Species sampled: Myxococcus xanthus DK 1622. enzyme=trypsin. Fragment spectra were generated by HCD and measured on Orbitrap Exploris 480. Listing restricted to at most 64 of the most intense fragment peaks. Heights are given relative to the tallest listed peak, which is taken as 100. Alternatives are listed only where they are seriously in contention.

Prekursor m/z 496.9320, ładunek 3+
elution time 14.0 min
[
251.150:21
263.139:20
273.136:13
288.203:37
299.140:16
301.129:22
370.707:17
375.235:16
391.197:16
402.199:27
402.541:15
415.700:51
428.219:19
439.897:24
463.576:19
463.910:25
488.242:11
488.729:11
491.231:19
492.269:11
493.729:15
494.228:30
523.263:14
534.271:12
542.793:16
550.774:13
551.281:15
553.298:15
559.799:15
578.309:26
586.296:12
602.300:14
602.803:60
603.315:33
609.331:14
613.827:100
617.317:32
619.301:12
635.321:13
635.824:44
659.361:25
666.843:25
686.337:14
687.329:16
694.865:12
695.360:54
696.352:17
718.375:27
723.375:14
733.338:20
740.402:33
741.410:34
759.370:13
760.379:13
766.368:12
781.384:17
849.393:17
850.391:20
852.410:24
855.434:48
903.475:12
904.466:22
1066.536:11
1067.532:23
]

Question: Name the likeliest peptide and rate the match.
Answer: VYAATKHDLDLSR
Assignment confidence: firm, 99%

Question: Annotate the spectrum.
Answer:
375.235,y3
718.375,y6
855.434,y7
428.219,y7²⁺
492.269,y8²⁺
542.793,y9²⁺
578.309,y10²⁺
613.827,y11²⁺
695.360,y12²⁺
463.910,y12³⁺
263.139,b2
534.271,y9-NH3²⁺